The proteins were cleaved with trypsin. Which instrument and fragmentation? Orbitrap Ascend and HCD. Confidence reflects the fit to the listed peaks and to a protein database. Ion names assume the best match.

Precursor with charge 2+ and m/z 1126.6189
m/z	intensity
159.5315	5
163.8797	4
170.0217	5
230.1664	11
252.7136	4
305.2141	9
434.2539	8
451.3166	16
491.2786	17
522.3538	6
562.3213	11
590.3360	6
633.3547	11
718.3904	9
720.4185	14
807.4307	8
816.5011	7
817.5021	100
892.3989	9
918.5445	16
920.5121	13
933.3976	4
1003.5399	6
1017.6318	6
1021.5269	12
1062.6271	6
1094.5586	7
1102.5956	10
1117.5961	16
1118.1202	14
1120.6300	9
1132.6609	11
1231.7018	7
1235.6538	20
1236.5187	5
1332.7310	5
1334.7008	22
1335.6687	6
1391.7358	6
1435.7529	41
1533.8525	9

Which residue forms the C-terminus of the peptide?
The residue is lysine (K).

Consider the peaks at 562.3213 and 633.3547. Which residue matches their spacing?
Measured gap 71.0334 versus residue mass 71.0371: a match to alanine (A).

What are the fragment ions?
ion	m/z
y1 +K(tmtpro)	451.3166
y2 +A	522.3538
y5 +PPT	817.5021
y6 +T	918.5445
y7 +V	1017.6318
y8 +D	1132.6609
y9 +V	1231.7018
b2 +(tmtpro)-AD	491.2786
b3 +A	562.3213
b4 +A	633.3547
b6 +SS	807.4307
b7 +L	920.5121
b9 +TV	1120.6300
b10 +D	1235.6538
b11 +V	1334.7008
b12 +T	1435.7529
b8-H2O	1003.5399
b9-H2O	1102.5956
precursor-NH3++	1118.1202
whole tag	305.2141

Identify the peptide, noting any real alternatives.
1. (tmtpro)-ADAASSLTVDVTPPTAK(tmtpro), probability 99%

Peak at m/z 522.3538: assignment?
That peak, m/z 522.3538, is y2: the last 2 residues (AK), charge 1+.

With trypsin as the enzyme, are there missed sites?
There are none.

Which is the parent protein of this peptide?
Golgi reassembly-stacking protein 2 (GORASP2, Q9H8Y8, Homo sapiens), residues 404 to 420.

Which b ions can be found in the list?
b2, b3, b4, b6, b7, b9, b10, b11 and b12.